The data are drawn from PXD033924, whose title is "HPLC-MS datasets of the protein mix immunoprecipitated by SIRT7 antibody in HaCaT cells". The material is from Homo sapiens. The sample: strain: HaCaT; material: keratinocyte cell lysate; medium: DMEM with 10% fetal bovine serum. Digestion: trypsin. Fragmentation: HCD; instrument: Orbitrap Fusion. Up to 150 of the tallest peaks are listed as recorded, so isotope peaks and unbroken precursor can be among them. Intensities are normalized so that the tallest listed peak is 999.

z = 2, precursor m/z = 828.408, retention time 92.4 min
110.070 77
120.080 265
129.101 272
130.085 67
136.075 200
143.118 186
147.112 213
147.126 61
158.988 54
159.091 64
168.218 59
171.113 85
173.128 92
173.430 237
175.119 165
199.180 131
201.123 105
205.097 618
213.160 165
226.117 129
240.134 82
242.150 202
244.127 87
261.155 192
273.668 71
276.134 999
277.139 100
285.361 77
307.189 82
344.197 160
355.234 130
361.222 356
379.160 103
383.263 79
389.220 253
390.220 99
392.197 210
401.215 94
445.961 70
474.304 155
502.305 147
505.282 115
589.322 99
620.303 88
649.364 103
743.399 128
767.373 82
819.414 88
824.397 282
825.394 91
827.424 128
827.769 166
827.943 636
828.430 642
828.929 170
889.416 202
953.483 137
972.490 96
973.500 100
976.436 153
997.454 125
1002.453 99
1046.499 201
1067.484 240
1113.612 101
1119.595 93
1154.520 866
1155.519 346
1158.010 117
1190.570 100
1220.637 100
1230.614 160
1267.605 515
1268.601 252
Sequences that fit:
* FGALLSDQGFDLMNK - 99%
Modifications: none
Calculated mass: 1654.8025 Da
Explained peaks: 120.080 [immonium F], 129.101 [y1-H2O], 130.085 [y1-NH3], 147.112 [y1], 173.128 [internal LS-CO], 201.123 [internal LS], 205.097 [b2], 242.150 [internal GAL], 244.127 [y2-NH3], 261.155 [y2], 276.134 [b3], 277.139 [b3 M+1], 355.234 [internal GALL], 361.222 [a4], 389.220 [b4], 390.220 [b4 M+1], 392.197 [y3], 474.304 [a5], 502.305 [b5], 505.282 [y4], 620.303 [y5], 767.373 [y6], 819.414 [precursor-H2O^2], 824.397 [y7], 825.394 [y7 M+1], 1067.484 [y9], 1154.520 [y10], 1155.519 [y10 M+1], 1267.605 [y11], 1268.601 [y11 M+1]